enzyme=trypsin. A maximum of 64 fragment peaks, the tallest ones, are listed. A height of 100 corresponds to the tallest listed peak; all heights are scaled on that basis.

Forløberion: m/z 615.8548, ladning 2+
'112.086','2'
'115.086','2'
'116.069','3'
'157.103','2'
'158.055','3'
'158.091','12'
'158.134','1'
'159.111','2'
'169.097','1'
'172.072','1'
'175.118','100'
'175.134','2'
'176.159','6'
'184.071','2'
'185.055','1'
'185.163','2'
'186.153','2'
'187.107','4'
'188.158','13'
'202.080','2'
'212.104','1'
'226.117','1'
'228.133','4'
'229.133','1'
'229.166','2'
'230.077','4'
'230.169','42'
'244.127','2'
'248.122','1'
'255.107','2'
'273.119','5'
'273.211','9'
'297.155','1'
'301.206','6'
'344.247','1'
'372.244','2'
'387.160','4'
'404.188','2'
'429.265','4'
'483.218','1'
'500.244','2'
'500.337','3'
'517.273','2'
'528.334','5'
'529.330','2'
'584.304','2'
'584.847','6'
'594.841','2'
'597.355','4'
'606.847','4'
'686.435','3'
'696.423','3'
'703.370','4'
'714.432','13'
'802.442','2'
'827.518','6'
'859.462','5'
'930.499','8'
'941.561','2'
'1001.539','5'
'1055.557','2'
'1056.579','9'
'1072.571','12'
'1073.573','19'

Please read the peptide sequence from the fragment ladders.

Neutral precursor mass: 1229.695 Da, from m/z 615.8548 at charge 2+.

y ions: C-terminus first, starting mass water plus a proton (19.018):
y1 175.118: +156.100 = R
y3 404.188: +229.070 = possibly D + N
y4 517.273: +113.085 = L/I
y ion 703.370: +186.097 = possibly W, or S + V
y ion 802.442: +99.072 = V
y ion 859.462: +57.020 = G
y ion 930.499: +71.037 = A
Difference between MH+ and the last y ion: 300.20 = A with the terminal +229.16

b series, N-terminal end first, starting from the mass of a proton (1.007):
b1 301.206: +300.199 = A with the terminal +229.16
b2 372.244: +71.038 = A
b3 429.265: +57.021 = G
b4 528.334: +99.069 = V
b ion 714.432: +186.098 = possibly W, or S + V
b ion 827.518: +113.086 = L/I
b ion 941.561: +114.043 = N
b ion 1056.579: +115.018 = D
What remains between the final b ion and the whole peptide (MH+, less water)? 156.11 = R

Putting the steps together: [TMT6plex]-AAGV[gap 186.098]LNDR. This is not a full sequence. Any L could be I.

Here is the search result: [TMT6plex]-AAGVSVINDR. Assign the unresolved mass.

186.098: SV, 186.100 by calculation
Its calculated mass is 1229.693 Da, and the precursor gives 1229.695.

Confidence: near certain
Fragment ions: 112.086 imm. R-NH3, 158.091 y1-NH3, 159.111 internal-VS-CO, 169.097 internal-VS-H2O, 175.118 y1, 187.107 internal-VS, 202.080 internal-ND-CO, 226.117 internal-GVS-H2O, 228.133 internal-IN, 230.077 internal-ND, 230.169 tag ion, 244.127 internal-GVS, 273.119 y2-NH3, 273.211 a1, 301.206 b1, 344.247 a2, 372.244 b2, 387.160 y3-NH3, 404.188 y3, 429.265 b3, 500.244 y4-NH3, 500.337 a4, 517.273 y4, 528.334 b4, 597.355 b5-H2O, 606.847 prec-H2O++, 686.435 a6, 696.423 b6-H2O, 703.370 y6, 714.432 b6, 802.442 y7, 827.518 b7, 859.462 y8, 930.499 y9, 941.561 b8, 1056.579 b9